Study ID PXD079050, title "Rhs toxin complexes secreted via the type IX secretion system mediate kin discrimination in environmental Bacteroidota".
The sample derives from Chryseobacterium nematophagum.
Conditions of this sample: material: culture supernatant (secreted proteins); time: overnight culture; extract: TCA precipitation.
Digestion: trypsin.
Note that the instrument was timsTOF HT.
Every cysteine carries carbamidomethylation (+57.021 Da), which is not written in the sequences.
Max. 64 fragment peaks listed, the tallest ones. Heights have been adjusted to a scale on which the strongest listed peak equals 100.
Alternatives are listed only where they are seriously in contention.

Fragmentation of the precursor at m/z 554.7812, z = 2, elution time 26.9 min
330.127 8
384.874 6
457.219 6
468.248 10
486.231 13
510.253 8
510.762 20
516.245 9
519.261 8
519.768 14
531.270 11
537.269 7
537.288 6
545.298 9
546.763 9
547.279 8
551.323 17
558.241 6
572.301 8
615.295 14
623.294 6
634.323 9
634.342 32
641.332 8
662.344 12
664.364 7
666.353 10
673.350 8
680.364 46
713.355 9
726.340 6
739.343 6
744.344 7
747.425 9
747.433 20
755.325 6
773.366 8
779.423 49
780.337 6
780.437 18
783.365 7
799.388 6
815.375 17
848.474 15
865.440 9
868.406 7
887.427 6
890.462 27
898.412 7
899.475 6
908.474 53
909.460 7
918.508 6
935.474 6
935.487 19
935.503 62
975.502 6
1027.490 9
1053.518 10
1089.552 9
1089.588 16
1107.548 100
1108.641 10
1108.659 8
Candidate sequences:
#1 AEEVEKEFK, probability 99%
Elemental formula: C49H77N11O18
Monoisotopic mass: 1107.5448 Da
Precursor mass error: +2.7 ppm
Intensity explained: 28%
Bond coverage: 6 of 8
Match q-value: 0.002
Measured neutral mass: 1107.548 Da
Peptide ends: one end was not made by the enzyme
Peak labels:
- y7, 908.474
- y6, 779.423
- y5, 680.364
- y7-H2O, 890.462
- b7, 815.375
- y4, 551.323
- y5-H2O, 662.344
- y8-H2O^2, 510.253
- b3, 330.127
- y8^2, 519.261
- b5, 558.241